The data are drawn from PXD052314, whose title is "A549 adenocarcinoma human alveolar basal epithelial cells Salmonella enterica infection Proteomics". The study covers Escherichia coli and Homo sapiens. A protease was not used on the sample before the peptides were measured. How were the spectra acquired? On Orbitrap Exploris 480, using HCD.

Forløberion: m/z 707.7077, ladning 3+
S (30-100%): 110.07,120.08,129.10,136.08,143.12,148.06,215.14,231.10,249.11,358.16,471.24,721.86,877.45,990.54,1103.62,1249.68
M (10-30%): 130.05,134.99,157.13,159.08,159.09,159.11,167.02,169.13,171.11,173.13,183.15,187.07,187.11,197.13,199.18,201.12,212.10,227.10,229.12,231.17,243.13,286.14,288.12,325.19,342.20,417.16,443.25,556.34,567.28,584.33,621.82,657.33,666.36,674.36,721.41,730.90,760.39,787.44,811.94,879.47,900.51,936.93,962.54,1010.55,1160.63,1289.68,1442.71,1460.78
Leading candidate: LEDLLPSRPEVPNIIGETE (prob. 99%)
Elemental formula: C93H153N23O33
Theoretical neutral mass: 2120.1001 Da
Intensity explained: 38%
Cleavages seen: 9 of 18
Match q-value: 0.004
Order not shown by the fragments: L1-E2, P6-V11, P12-N13, I15-E17
Annotated peaks: 130.05 [y1-H2O], 148.06 [y1], 215.14 [a2], 231.10 [y2-H2O], 243.13 [b2], 249.11 [y2], 288.12 [internal-GET], 325.19 [internal-PNI], 342.20 [internal-DLL], 358.16 [b3], 417.16 [y4-H2O], 443.25 [a4], 471.24 [b4], 584.33 [b5], 666.36 [internal-PSRPEV], 730.90 [b13++], 760.39 [y14-H2O++], 787.44 [b14++], 1249.68 [b11], 1460.78 [b13]